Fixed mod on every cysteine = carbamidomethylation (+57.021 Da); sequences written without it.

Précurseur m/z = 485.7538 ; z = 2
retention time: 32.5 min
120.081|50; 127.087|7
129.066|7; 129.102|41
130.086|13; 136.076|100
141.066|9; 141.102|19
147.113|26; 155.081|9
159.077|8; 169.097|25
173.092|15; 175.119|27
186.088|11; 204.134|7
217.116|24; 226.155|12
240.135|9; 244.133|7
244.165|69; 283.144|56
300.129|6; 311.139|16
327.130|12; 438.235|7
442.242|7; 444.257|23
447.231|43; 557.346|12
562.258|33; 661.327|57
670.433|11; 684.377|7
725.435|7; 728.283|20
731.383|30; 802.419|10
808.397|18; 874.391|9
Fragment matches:
ion	m/z
imm(F)	120.08
y1-H2O	129.10
y1-NH3	130.09
imm(Y)	136.08
b2-H2O	141.07
y1	147.11
b2	159.08
y2	204.13
y4	438.24
y6	684.38
Sequence: TGQFVYAGK
Estimated probability: 85%
Next best: something else (confidence 15%)
Molecular formula: C45H67N11O13
Monoisotopic mass: 969.4920 Da
Precursor error: +1.1 ppm
Matched intensity: 30%
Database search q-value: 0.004
Neutral mass: 969.493 Da
Stretches of unproven order: T1-G2, F4-V5, Y6-A7

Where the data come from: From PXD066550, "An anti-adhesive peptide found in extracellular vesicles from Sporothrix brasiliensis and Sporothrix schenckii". The specimen is from Sporothrix sp. The protease used was trypsin. MS instrument: Orbitrap Exploris 480 | fragmentation: HCD.